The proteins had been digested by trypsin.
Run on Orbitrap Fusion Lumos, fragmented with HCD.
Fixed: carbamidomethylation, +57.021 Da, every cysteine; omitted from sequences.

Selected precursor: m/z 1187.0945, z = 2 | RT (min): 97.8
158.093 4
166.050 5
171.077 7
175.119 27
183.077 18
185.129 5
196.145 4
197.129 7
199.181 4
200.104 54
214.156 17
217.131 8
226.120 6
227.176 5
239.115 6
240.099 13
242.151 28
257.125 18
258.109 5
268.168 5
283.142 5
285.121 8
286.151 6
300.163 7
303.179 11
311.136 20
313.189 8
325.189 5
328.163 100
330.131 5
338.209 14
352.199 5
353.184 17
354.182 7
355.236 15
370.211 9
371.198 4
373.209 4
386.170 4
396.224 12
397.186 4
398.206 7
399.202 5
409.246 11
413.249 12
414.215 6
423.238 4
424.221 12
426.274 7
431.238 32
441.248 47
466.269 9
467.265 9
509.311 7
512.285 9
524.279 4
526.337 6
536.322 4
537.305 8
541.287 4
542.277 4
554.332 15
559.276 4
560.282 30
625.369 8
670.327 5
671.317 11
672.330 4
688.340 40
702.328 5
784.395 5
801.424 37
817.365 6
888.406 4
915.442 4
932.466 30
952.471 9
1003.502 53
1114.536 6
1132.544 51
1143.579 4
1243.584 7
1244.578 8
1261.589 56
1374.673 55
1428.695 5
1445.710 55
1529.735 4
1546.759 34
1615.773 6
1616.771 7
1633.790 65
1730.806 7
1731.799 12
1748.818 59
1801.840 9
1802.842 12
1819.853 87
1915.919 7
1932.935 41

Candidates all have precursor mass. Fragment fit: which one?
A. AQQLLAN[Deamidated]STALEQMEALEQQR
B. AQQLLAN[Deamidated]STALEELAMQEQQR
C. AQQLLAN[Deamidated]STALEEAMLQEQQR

The answer is AQQLLAN[Deamidated]STALEEAMLQEQQR, option C.

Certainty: near certain, 99%
Peak annotations: 328.16 [b_3+]; 1819.85 [y_16+]; 1633.79 [y_14+]; 1748.82 [y_15+]; 1261.59 [y_10+]; 1445.71 [y_12+]; 1374.67 [y_11+]; 200.10 [b_2+]; 1003.50 [y_8+]; 1132.54 [y_9+]; 441.25 [b_4+]; 1932.94 [y_17+]; 688.34 [y_5+]; 801.42 [y_6+]; 1546.76 [y_13+]; 431.24 [y_3+]; 560.28 [y_4+]; 932.47 [y_7+]; 242.15 [QL internal]; 175.12 [y_1+]; 311.14 [b_3-NH3+]; 257.13 [QQ internal]; 183.08 [b_2-NH3+]; 214.16 [QL-CO internal]; 355.24 [QLL internal]; 554.33 [b_5+]; 240.10 [QE-H2O internal]; 1802.84 [y_16-NH3+]; 1731.80 [y_15-NH3+]; 424.22 [b_4-NH3+]; 413.25 [a_4+]; 671.32 [y_5-NH3+]; 303.18 [y_2+]; 370.21 [QQL internal]; 1801.84 [y_16-H2O+]; 625.37 [b_6+]; 537.31 [b_5-NH3+]; 1244.58 [y_10-H2O+ M+1]; 426.27 [QLLA internal]; 1616.77 [y_14-NH3+]; 1243.58 [y_10-H2O+]; 1730.81 [y_15-H2O+]; 1915.92 [y_17-NH3+]; 1114.54 [y_9-H2O+]; 286.15 [y_2-NH3+]; 414.22 [y_3-NH3+]; 1615.77 [y_14-H2O+]; 526.34 [a_5+]; 670.33 [y_5-H2O+]; 227.18 [LL internal]; 258.11 [QE internal]; 784.40 [y_6-NH3+]; 1428.70 [y_12-NH3+]; 330.13 [EEA internal]; 185.13 [LA internal]; 199.18 [LL-CO internal]; 536.32 [b_5-H2O+]; 1529.74 [y_13-NH3+]; 423.24 [b_4-H2O+]; 915.44 [y_7-NH3+]; 373.21 [STAL internal]; 386.17 [QEQ internal]; 158.09 [y_1-NH3+]